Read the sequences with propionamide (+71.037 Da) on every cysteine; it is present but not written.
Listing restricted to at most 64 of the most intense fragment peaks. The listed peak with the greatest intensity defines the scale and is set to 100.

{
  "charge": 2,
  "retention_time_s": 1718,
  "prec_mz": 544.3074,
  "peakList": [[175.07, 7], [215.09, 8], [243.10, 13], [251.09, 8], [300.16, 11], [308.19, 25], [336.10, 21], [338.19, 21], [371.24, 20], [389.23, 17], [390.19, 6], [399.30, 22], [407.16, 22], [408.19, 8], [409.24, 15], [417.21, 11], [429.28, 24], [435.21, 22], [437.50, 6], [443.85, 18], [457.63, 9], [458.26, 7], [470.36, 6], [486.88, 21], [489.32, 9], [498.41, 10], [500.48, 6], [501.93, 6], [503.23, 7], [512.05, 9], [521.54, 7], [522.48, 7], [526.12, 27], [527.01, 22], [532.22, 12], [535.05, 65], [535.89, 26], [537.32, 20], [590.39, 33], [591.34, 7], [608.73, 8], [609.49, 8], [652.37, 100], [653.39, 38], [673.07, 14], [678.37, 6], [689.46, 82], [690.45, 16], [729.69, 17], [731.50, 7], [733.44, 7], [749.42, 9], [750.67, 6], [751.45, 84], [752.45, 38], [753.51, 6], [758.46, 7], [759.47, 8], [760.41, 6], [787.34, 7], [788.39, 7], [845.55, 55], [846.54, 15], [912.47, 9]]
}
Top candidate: LEGVVTNVTR [very high]
PTMs: none | Molecular formula: C46H82N14O16 | Error: -2.8 ppm | Backbone bonds with an ion: 6 of 9 | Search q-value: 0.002
Labelled peaks:
ion	m/z
y1+	175.07
a2+	215.09
b2+	243.10
b3+	300.16
a4+	371.24
b4+	399.30
a5+	470.36
y4+	489.32
b5+	498.41
precursor-H2O++	535.05
y5+	590.39
y5+ isotope	591.34
y6+	689.46
y6+ isotope	690.45
y7+	788.39
y8+	845.55
y8+ isotope	846.54

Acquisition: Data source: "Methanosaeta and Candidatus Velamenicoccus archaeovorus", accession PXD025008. Recorded for this sample: run type: fraction series; organism: Methanosaeta and Candidatus Velamenicoccus archaeovorus (enrichment culture); material: cells; medium: methanogenic medium with limonene as carbon source; fraction: gel slice 02. The proteins were cleaved with trypsin. Measured on LTQ Orbitrap Velos (CID). Fragment tolerance: 0.5 m/z.